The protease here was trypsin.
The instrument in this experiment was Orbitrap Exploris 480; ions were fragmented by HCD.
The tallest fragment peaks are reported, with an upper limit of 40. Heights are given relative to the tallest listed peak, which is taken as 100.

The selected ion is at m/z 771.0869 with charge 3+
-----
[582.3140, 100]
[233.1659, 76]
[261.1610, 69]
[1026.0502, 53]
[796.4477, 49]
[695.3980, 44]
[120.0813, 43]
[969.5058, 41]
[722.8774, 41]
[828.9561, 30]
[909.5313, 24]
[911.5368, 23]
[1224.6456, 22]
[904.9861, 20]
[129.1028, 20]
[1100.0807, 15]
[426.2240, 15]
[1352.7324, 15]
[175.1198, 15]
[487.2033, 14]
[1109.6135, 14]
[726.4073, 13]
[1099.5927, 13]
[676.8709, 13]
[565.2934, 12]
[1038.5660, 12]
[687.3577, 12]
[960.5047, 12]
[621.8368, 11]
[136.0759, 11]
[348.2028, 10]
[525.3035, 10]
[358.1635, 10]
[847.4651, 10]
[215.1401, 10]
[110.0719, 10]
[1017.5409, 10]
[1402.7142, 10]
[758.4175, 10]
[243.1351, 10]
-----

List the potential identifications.
LFIEDEIVKDAELTIGVNHR
Chance of being right: 99%

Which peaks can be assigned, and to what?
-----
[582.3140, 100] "y5"
[233.1659, 76] "a2"
[261.1610, 69] "b2"
[1026.0502, 53] "y18²⁺"
[796.4477, 49] "y7"
[695.3980, 44] "y6"
[120.0813, 43] "imm(F)"
[969.5058, 41] "y17²⁺"
[722.8774, 41] "unassigned"
[828.9561, 30] "unassigned"
[909.5313, 24] "y8"
[911.5368, 23] "unassigned"
[1224.6456, 22] "y11"
[904.9861, 20] "y16²⁺"
[129.1028, 20] "unassigned"
[1100.0807, 15] "unassigned"
[426.2240, 15] "y3"
[1352.7324, 15] "y12"
[175.1198, 15] "y1"
[487.2033, 14] "int IEDE"
[1109.6135, 14] "y10"
[726.4073, 13] "y13²⁺"
[1099.5927, 13] "y19²⁺"
[676.8709, 13] "y12²⁺"
[565.2934, 12] "y5-NH3"
[1038.5660, 12] "y9"
[687.3577, 12] "unassigned"
[960.5047, 12] "y17-H2O²⁺"
[621.8368, 11] "unassigned"
[136.0759, 11] "unassigned"
[348.2028, 10] "y6²⁺"
[525.3035, 10] "unassigned"
[358.1635, 10] "int IED"
[847.4651, 10] "y15²⁺"
[215.1401, 10] "int LT"
[110.0719, 10] "imm(H)"
[1017.5409, 10] "y18-NH3²⁺"
[1402.7142, 10] "b12"
[758.4175, 10] "unassigned"
[243.1351, 10] "int IE"
-----

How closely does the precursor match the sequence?
The computed m/z is 771.0813; the error is therefore +7.3 ppm.

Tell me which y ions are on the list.
y1, y3, y5, y6, y7, y8, y9, y10, y11, y12, y13, y15, y16, y17, y18 and y19.

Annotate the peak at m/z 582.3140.
The peak at m/z 582.3140 is assigned to y5, which represents the last 5 residues (GVNHR), charge 1+.